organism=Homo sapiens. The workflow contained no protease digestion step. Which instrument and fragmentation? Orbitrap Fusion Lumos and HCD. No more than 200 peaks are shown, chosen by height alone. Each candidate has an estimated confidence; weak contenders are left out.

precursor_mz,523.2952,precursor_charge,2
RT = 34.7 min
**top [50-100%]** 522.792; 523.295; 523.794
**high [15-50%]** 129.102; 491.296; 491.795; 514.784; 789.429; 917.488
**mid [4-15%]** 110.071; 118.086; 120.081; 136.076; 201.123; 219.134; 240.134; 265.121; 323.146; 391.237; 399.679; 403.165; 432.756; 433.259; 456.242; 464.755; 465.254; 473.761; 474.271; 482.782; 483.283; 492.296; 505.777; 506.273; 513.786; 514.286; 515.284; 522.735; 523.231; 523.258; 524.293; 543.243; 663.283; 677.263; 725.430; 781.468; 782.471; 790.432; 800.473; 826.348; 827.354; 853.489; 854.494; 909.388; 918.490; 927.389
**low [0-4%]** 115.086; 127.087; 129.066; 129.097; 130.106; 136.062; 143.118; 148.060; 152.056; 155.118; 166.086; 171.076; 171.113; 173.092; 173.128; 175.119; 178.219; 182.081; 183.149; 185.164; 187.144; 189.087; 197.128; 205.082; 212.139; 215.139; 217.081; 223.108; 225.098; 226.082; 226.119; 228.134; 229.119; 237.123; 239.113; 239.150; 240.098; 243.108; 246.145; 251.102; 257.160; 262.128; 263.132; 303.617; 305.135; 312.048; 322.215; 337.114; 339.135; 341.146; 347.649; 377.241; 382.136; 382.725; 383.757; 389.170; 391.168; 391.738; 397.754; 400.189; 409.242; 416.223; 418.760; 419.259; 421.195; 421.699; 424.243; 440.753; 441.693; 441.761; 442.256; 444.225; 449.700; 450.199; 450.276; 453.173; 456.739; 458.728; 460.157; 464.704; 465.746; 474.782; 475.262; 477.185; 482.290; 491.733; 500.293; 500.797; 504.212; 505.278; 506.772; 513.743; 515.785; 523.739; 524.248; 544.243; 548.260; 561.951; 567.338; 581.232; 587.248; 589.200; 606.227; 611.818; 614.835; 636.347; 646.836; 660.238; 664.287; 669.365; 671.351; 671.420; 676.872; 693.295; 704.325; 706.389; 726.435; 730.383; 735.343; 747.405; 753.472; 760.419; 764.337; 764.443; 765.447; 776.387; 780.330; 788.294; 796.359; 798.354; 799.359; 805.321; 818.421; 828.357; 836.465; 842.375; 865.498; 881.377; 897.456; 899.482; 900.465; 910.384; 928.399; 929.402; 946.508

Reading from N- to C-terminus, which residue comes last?
The residue is valine (V).

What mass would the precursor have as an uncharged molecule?
The expression (m/z − 1.00728) × 2 evaluates to 1044.576 Da.

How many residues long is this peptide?
Peptide length = 9 residues.

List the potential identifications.
1. KQGRTPLM[Oxidation]V (high, 99%)

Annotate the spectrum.
y1 118.086, y2-64 201.123, b2-18 239.150, b2-17 240.134, b2 257.160, y2 265.121, b7-17(2+) 382.725, b7(2+) 391.237, b7(2+) isotope 391.738, b8-17(2+) 456.242, b8-17(2+) isotope 456.739, b8(2+) 464.755, b8(2+) isotope 465.254, y4 475.262, precursor-64(2+) 491.296, precursor-64(2+) isotope 491.795, precursor-64(2+) 2nd isotope 492.296, precursor-18(2+) 514.286, precursor-17(2+) 514.784, precursor-17(2+) isotope 515.284, precursor-17(2+) 2nd isotope 515.785, precursor(2+) 523.295, precursor(2+) isotope 523.794, precursor(2+) 2nd isotope 524.293, y7-64 725.430, y7-64 isotope 726.435, a7 753.472, b7-17 764.443, b7-17 isotope 765.447, b7 781.468, b7 isotope 782.471, y7 789.429, y7 isotope 790.432, y8-64 853.489, y8-64 isotope 854.494, y8-18 899.482, y8-17 900.465, y8 917.488, y8 isotope 918.490
Apparently also in the isolation window: GQHPQDYTV (2+, m/z 522.74): y2 219.134, b3 323.146, b5 548.260, b6 663.283, b7 826.348